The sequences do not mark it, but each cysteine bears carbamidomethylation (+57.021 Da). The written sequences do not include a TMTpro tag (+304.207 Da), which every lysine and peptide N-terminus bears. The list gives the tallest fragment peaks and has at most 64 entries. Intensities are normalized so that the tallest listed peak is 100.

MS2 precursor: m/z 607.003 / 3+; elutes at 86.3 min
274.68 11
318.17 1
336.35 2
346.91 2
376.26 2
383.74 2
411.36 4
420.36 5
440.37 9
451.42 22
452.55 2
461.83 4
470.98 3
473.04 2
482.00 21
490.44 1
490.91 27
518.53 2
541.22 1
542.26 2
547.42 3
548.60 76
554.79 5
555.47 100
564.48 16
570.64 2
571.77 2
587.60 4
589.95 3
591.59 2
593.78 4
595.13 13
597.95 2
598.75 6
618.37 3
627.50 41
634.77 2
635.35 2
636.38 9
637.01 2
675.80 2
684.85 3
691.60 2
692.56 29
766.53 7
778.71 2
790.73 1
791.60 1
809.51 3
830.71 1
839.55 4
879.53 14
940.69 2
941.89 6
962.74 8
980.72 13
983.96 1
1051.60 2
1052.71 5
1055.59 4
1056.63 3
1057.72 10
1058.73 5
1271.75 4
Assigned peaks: y1 451.42; y2 548.60; y2++ 274.68; y4 692.56; y4++ 346.91; y5 839.55; y5++ 420.36; y6 940.69; y6++ 470.98; b5 766.53; b6 879.53; b6++ 440.37; b7 980.72; b7++ 490.91; b8++ 564.48; b10 1271.75; b10++ 636.38; y3-H2O 587.60; b7-H2O++ 482.00; b8-H2O++ 555.47; b10-H2O++ 627.50; y1 M+1 452.55
Potential peptides: {"SADGMLTFSGPK": "very strong"}
PTMs: only the fixed ones | Monoisotopic mass: 1817.9843 Da | Matched intensity: 76% | Cleavages seen: 6 of 11 | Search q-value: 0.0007 | Source protein: Alpha-crystallin A chain (Cryaa, P24622) | Position in protein: 157-168 | Taxon: Mus musculus | Neutral mass: 1817.987 Da | Termini: one end was not made by the enzyme

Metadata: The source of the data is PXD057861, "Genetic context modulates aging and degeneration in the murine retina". Sample from Mus musculus. Sample conditions: material: retina; mixed conditions: nine mouse strains at 4, 12 and 18 months, both sexes, plus pooled carrier channel. Digested with trypsin. Setup: Orbitrap Eclipse, CID. Fragments were measured at unit resolution, so match them within 0.5 m/z.